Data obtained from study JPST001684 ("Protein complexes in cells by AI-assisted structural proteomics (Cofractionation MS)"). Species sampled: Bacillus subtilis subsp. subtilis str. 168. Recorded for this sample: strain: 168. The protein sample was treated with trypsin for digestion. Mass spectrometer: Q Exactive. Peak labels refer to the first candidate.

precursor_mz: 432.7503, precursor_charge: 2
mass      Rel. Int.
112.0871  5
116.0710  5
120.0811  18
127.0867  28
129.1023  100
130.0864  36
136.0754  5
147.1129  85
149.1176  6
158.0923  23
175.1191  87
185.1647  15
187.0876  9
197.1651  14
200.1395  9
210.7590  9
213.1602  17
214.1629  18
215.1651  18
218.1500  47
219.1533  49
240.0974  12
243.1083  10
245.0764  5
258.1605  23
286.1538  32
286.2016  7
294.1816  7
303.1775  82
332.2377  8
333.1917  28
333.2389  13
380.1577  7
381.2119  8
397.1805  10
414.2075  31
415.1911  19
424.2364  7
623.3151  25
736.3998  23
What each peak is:
y1 +K: 147.1129
y2 +F: 294.1816
y3 +S: 381.2119
y5 +NQ: 623.3151
y6 +I: 736.3998
y1-H2O: 129.1023
y1-NH3: 130.0864
precursor-NH3++: 424.2364
F immonium: 120.0811
Suggested sequence: KINQSFK (0.99)
Modifications: none; Formula: C39H65N11O11; Precursor error: -0.5 ppm; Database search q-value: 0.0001; Taxon: Bacillus subtilis; Order taken from the database: N3-Q4